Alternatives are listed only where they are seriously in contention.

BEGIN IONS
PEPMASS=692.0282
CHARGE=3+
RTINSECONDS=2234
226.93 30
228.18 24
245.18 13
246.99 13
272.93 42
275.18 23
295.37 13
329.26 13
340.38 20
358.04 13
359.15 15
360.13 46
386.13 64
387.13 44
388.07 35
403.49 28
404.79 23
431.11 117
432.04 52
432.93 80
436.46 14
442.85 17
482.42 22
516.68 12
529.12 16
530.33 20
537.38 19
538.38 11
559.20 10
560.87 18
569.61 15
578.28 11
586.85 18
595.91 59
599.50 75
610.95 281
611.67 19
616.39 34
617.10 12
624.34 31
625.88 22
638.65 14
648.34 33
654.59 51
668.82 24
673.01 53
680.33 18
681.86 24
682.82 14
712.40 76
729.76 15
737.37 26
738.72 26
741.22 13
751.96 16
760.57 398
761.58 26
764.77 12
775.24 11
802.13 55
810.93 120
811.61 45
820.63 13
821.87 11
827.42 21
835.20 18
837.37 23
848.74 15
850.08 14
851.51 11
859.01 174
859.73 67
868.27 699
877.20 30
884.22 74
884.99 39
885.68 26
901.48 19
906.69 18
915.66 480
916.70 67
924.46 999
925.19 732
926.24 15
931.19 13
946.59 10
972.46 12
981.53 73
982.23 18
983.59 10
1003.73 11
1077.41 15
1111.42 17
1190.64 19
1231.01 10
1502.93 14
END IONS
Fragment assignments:
340.38	b3
482.42	b9++
595.91	b12++
599.50	y4
610.95	y17-H2O+++
654.59	y18+++
673.01	b14-H2O++
681.86	b14++
712.40	y5
738.72	b15++
760.57	y14++
810.93	y15++ or b16-H2O++
827.42	y6
859.01	y16-H2O++
868.27	y16++
877.20	b17++
915.66	y17-H2O++
924.46	y17++
Best candidate: ILINTPSSHGGIGDLYNFR
How sure: 99%
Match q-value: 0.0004; Source protein: Aldehyde-alcohol dehydrogenase (adhE, A0A136WFY6); Protein's organism: Anaerotignum neopropionicum; Stretches of unproven order: N4-T5, P6-H9, G10-I12, Y16-N17, F18-R19

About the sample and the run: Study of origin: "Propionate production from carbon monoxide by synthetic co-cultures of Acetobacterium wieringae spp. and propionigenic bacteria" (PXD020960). The study's record names Acetobacterium wieringae and Anaerotignum neopropionicum DSM 3847. Recorded for this sample: strain: Acetobacterium wieringae strain JM + Anaerotignum neopropionicum DSM 3847; material: cell pellet; treatment: carbon monoxide with 20 mM acetate; medium: basal medium with 1 mM formate, 0.1 g/L yeast extract, 20 mM acetate, CO/N2/CO2 (50:30:20) headspace; time: day 15; extract: SDS lysate, in-gel trypsin digest; fraction: gel slice 1. Proteins were cut into peptides with trypsin. Acquisition: CID on LTQ Orbitrap. Fragments were measured at unit resolution, so match them within 0.5 m/z.